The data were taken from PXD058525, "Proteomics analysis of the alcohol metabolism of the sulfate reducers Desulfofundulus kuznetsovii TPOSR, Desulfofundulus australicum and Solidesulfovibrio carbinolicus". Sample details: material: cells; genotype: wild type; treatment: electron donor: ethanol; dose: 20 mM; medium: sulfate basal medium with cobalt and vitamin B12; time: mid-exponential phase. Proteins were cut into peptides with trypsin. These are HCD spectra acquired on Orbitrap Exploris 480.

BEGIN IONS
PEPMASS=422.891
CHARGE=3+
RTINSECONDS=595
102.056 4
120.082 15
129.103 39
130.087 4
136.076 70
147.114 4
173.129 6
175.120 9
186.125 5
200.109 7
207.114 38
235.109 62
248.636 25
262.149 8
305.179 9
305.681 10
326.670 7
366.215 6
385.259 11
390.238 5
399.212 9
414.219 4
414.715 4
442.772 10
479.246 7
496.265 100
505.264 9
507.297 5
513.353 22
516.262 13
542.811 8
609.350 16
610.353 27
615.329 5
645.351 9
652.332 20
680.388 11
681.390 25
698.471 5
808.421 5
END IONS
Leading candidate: KMGAAGVFDKDK 90%
Mods: none
Formula: C55H91N15O17S
Calculated mass: 1265.6438 Da
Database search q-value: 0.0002
Source protein: 3-isopropylmalate dehydratase large subunit (leuC, A0A4P6HQ03)
Residues: 48-59
Observed mass: 1265.651 Da
Peak assignments: immonium F = 120.08; y1-H2O = 129.10; y1-NH3 = 130.09; y1 = 147.11; y5++ = 326.67; y3 = 390.24; y4 = 505.26; b6 = 516.26; b7 = 615.33; y5 = 652.33; y7 = 808.42
Probable co-eluting peptide: YALPHSR (2+), giving y1 = 175.12; b2 = 235.11; y2 = 262.15; y3 = 399.21; y4 = 496.27; y5 = 609.35; y6 = 680.39